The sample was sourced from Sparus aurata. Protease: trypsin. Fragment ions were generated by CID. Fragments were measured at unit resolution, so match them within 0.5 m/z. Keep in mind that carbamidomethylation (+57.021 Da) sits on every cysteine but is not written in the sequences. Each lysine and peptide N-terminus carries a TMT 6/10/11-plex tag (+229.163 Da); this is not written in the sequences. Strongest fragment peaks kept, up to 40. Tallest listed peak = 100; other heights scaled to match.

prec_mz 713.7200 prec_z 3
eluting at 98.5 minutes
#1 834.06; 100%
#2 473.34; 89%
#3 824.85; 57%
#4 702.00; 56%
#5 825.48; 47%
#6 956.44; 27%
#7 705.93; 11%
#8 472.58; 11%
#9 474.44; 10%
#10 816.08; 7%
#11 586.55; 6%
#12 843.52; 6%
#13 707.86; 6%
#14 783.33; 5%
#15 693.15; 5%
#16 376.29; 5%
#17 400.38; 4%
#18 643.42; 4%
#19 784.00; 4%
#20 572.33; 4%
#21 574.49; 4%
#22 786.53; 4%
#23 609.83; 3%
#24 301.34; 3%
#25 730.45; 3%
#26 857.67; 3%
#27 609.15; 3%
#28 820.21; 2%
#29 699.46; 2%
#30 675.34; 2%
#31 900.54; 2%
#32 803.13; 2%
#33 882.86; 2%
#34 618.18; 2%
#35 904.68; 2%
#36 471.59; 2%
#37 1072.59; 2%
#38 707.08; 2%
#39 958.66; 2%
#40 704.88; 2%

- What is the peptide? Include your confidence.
  IAVCGGIATYNDTTPK
Est. probability: 99%
Could also be: none

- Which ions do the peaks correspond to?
  376.29,y1 +K
473.34,y2 +P
574.49,y3 +T
904.68,y6 +NDT
730.45,b5
900.54,b7 +GI
1072.59,b9 +AT
783.33,b13++
834.06,b14++ +T
824.85,b14-H2O++
707.86,prec-H2O+++
474.44,y2 iso1

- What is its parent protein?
  Prostaglandin reductase 1 (PTGR1, A0A671UGX6), residues 252 to 267.